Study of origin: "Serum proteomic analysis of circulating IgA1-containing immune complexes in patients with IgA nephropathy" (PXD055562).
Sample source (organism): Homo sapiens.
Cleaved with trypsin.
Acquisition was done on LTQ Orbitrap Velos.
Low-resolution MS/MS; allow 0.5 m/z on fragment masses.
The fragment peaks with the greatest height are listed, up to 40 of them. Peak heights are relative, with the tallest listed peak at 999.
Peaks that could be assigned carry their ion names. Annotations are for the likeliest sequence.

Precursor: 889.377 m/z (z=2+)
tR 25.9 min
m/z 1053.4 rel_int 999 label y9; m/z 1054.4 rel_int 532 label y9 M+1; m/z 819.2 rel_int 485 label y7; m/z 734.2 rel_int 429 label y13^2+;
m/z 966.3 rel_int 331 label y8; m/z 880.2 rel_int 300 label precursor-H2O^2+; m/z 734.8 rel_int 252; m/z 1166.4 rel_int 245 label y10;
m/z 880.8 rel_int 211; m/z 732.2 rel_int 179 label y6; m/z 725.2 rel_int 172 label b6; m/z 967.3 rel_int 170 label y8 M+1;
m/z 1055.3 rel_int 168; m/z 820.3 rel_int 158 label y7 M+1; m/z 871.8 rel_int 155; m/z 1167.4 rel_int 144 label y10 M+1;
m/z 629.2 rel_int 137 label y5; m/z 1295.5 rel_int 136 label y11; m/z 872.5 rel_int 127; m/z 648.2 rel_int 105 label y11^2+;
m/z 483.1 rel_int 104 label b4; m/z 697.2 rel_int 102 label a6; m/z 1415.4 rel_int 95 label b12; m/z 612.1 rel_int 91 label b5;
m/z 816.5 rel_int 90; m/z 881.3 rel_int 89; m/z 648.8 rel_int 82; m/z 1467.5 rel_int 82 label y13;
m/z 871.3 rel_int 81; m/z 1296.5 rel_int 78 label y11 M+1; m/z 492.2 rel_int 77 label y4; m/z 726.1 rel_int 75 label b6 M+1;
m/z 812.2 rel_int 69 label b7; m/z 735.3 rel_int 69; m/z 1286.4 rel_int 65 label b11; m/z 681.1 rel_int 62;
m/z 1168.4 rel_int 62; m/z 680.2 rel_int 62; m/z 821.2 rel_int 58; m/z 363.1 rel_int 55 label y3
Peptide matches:
1. FYGDEISFSCHETSR	99%
Modified residues: none
Monoisotopic mass: 1776.7413 Da
Share of listed intensity explained: 78%
Bond coverage: 10 of 14
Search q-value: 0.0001
From protein: C4b-binding protein alpha chain (C4BPA, P04003)
Protein positions: 390-404
Neutral mass: 1776.739 Da
Termini: one end was not made by the enzyme
Stretches of unproven order: F1-Y2, G3-D4, T13-R15